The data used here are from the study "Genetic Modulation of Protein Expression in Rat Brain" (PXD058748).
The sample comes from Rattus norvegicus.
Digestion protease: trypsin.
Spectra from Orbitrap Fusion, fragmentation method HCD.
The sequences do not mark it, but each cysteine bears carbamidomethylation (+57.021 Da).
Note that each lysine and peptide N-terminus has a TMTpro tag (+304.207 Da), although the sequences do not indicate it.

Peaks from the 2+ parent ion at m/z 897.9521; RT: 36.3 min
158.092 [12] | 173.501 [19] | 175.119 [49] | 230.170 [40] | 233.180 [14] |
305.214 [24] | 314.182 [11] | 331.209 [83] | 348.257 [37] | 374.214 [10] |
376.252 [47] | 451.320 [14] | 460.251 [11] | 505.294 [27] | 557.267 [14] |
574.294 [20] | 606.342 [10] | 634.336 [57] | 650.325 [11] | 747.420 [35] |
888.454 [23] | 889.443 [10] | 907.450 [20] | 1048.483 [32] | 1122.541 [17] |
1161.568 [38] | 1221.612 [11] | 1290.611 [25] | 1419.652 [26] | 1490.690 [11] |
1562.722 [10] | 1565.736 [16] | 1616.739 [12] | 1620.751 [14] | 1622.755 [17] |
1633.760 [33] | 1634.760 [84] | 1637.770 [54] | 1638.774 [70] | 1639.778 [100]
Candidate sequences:
#1 AEELCSQVNEGVR (confidence 0.99)
Elemental formula: C67[13C]7H124N20[15N]2O27S
Theoretical neutral mass: 1793.8903 Da
Error: -0.3 ppm
Explained intensity: 55%
Bond coverage: 10 of 12
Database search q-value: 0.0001
Ions assigned: 158.092 -> y1-NH3, 175.119 -> y1, 305.214 -> cleaved tag, 314.182 -> y3-NH3, 331.209 -> y3, 348.257 -> a1, 376.252 -> b1, 460.251 -> y4, 505.294 -> b2, 557.267 -> y5-NH3, 574.294 -> y5, 606.342 -> a3, 634.336 -> b3, 747.420 -> b4, 888.454 -> y8, 889.443 -> prec-NH3^2+, 907.450 -> b5, 1048.483 -> y9, 1122.541 -> b7, 1161.568 -> y10, 1221.612 -> b8, 1290.611 -> y11, 1419.652 -> y12